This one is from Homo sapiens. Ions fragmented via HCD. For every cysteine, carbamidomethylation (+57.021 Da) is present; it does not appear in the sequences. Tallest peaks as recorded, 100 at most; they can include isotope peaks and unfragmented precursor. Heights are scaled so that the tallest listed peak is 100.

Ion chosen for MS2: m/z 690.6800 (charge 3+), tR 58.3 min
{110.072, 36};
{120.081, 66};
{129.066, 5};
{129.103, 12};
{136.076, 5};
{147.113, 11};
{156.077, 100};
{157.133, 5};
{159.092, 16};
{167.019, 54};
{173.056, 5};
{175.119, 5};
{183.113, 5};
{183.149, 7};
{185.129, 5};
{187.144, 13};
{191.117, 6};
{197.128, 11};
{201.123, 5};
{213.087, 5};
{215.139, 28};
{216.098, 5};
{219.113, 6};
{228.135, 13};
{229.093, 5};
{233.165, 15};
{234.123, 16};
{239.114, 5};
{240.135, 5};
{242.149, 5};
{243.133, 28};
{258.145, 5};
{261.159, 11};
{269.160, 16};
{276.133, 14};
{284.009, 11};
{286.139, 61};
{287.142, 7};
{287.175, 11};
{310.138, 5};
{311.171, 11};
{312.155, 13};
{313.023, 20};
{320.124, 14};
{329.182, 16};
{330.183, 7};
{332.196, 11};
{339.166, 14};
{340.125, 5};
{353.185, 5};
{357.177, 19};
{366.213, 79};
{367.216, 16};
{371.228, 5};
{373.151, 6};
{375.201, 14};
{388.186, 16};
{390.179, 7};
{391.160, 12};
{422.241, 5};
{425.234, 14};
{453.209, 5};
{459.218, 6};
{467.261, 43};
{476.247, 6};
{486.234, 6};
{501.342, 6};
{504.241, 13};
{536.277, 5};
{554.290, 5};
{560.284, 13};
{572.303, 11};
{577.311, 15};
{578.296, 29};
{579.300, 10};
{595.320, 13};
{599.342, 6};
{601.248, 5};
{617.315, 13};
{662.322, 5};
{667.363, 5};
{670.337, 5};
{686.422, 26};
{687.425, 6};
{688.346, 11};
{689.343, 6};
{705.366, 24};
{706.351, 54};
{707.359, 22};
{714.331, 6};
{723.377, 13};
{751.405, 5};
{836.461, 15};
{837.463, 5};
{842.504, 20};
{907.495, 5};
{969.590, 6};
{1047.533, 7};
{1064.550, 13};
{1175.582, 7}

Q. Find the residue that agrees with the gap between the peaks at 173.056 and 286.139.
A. Subtraction gives 113.083, which matches the residue mass of leucine or isoleucine (L/I) (113.084).

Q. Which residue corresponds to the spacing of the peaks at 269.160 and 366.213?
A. The step is 97.053; proline (P) has residue mass 97.053 and matches it.

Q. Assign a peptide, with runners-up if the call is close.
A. GDLAFLNFQNNLQQTPLH (0.90)

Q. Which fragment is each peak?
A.
156.077 y1
366.213 y3
120.081 Imm-F
286.139 b3
706.351 y6-NH3
467.261 y4
110.072 Imm-H
578.296 y5-NH3
705.366 y6-H2O
707.359 y6-NH3 iso1
357.177 b4
329.182 a4
269.160 y2
367.216 y3 iso1
233.165 FL-CO internal
836.461 y7
577.311 y5-H2O
339.166 b4-H2O
375.201 FLN internal
276.133 FQ internal
228.135 LN internal
504.241 b5
723.377 y6
595.320 y5
1064.550 y9
332.196 LAF internal
261.159 FL internal
579.300 y5-NH3 iso1
287.142 b3 iso1
390.179 NFQ internal
1175.582 y10-NH3
330.183 a4 iso1
476.247 a5
191.117 AF-CO internal
219.113 AF internal
486.234 b5-H2O
157.133 LA-CO internal
353.185 y6-H2O^2+
185.129 LA internal
242.149 LQ internal
837.463 y7 iso1
229.093 NN internal
670.337 y11^2+
258.145 a3
173.056 b2

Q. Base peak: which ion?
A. The peak at m/z 156.077 comes from y1, that is, the last residue (H), charge 1+.

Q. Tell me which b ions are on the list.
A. b2, b3, b4 and b5.